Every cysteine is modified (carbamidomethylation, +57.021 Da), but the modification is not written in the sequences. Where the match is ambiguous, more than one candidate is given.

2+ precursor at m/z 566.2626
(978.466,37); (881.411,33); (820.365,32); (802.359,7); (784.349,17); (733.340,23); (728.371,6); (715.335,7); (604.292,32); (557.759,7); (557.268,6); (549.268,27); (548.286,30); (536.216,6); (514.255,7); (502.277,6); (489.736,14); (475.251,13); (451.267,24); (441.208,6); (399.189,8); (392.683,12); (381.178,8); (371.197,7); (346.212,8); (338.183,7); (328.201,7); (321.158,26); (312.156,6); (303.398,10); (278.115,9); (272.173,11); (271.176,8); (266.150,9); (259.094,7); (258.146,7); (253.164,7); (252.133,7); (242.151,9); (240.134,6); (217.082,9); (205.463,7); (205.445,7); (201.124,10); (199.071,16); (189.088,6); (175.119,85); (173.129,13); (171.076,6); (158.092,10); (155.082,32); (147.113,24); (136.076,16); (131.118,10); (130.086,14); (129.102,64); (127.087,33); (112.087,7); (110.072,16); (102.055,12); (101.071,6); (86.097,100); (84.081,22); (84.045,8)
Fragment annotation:
ion	m/z
y_1 +K	147.113
y_3 +AQ	346.212
y_4 +E	475.251
y_5 +E	604.292
y_6 +E	733.340
y_7 +S	820.365
b_2 +[-18.0106]-ES	199.071
b_3 +L	312.156
b_4 +S	399.189
y_1-H2O	129.102
y_1-NH3	130.086
y_2-NH3	258.146
y_6-H2O	715.335
y_7-H2O	802.359
b_4-H2O	381.178
a_1	84.045
a_2	171.076
precursor-NH3²⁺	557.759
immonium K-NH3	84.081
immonium L/I	86.097
immonium Q	101.071
immonium E	102.055
Suggested sequence: [-18.0106]-ESLSEEEAQK [50%]; or another sequence or form [50%]
Observed mass: 1130.511 Da

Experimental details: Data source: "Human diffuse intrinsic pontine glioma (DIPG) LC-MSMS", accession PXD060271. The sample comes from Homo sapiens. The sample: material: cells; extract: anti-Flag immunoprecipitation. Protein cleavage by trypsin. Mass spectrometer: Q Exactive HF. Fragmentation method: HCD.